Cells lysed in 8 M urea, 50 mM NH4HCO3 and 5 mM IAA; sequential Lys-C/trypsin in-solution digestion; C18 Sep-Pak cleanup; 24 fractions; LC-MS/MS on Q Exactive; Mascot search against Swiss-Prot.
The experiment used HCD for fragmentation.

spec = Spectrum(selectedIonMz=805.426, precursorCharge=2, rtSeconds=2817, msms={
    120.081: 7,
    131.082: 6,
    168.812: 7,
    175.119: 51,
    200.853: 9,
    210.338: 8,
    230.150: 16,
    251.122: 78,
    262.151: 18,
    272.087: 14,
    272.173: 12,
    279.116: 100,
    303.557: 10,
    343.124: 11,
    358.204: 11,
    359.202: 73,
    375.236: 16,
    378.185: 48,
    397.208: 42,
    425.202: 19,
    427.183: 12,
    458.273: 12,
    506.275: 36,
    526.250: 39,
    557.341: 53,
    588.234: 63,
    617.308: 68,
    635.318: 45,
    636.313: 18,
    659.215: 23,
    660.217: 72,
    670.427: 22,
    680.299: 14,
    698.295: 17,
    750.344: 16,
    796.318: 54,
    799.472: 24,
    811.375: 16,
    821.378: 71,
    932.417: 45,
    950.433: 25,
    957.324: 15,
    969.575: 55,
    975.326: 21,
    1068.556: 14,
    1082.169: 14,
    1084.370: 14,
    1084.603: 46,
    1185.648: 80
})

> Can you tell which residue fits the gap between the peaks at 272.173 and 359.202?
Between the peaks lies a gap of 87.029, matching serine (S), for which the residue mass is 87.032.

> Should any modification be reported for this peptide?
Yes, namely cyclisation to pyroglutamate on the N-terminus.

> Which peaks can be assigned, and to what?
175.119 = y1, 272.173 = y2, 359.202 = y3, 458.273 = y4, 557.341 = y5, 670.427 = y6, 799.472 = y7, 969.575 = y9, 1084.603 = y10, 1185.648 = y11, 425.202 = b4, 526.250 = b5, 698.295 = b7, 811.375 = b8, 680.299 = b7-H2O, 397.208 = a4

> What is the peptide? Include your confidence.
  (-17.03)-QEAITDGLEIVVSPR | 99%

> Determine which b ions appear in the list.
b4, b5, b7 and b8.

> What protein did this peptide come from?
E3 ubiquitin-protein ligase RING2 (RNF2, Q99496), residues 29 to 43.